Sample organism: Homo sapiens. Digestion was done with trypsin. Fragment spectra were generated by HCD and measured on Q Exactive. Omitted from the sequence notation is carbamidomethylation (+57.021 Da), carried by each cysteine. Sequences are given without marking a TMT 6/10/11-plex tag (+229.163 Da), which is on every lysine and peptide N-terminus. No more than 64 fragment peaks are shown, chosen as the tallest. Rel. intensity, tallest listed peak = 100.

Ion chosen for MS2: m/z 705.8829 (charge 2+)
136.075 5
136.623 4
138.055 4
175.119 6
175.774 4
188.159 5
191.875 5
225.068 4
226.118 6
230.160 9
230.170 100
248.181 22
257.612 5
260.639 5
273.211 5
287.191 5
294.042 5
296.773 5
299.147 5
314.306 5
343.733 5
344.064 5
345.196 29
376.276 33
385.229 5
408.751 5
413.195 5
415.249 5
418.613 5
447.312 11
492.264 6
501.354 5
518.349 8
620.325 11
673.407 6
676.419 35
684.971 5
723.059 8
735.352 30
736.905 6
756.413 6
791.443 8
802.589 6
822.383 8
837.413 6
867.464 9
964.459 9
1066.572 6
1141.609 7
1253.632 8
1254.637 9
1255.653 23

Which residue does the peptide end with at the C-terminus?
Residue: lysine (K).

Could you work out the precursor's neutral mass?
By the relation M = (m/z − 1.00728) × 2, M is 1409.751 Da.

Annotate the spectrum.
230.170: tag ion | 345.196: b1+ | 376.276: y1+ | 447.312: y2+ | 492.264: b2+ | 518.349: y3+ | 620.325: b3+ | 676.419: y5+ | 735.352: b4+ | 791.443: y6+ | 822.383: b5+ | 964.459: b7+ | 1066.572: y8+

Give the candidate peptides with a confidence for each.
DFQDSAAAK
Probability: 99%

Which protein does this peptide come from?
Alpha-1-antichymotrypsin (SERPINA3, P01011), residues 169 to 177.

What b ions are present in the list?
b1, b2, b3, b4, b5 and b7.